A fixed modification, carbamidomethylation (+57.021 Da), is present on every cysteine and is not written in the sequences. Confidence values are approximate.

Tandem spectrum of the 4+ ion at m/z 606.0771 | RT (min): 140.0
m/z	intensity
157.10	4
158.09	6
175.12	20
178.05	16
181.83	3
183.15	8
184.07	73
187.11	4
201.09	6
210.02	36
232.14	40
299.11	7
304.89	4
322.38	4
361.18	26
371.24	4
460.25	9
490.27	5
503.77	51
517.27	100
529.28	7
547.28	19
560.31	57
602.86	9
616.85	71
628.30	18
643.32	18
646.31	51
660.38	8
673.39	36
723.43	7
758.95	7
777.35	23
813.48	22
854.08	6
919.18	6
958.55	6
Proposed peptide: LPTFVDVPHLLLVAEMEGVEGR
Certainty: very high
Monoisotopic mass: 2420.2774 Da; Mass error: +0.8 ppm; Explained intensity: 68%; Taxon: Salmo salar; Measured neutral mass: 2420.279 Da
Peak annotations:
mz,ion
157.10,int GV
158.09,y1-NH3
175.12,y1
183.15,a2
201.09,int AE
232.14,y2
361.18,y3
460.25,y4
503.77,b9 2+
517.27,y5
560.31,b10 2+
616.85,b11 2+
628.30,y6-H2O
643.32,y12-NH3 2+
646.31,y6
673.39,b12 2+
777.35,y7

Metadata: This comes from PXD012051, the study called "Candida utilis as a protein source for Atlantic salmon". The sample derives from Salmo salar. The sample: material: blood plasma. The proteins had been digested by trypsin. What were the spectra measured on? Q Exactive.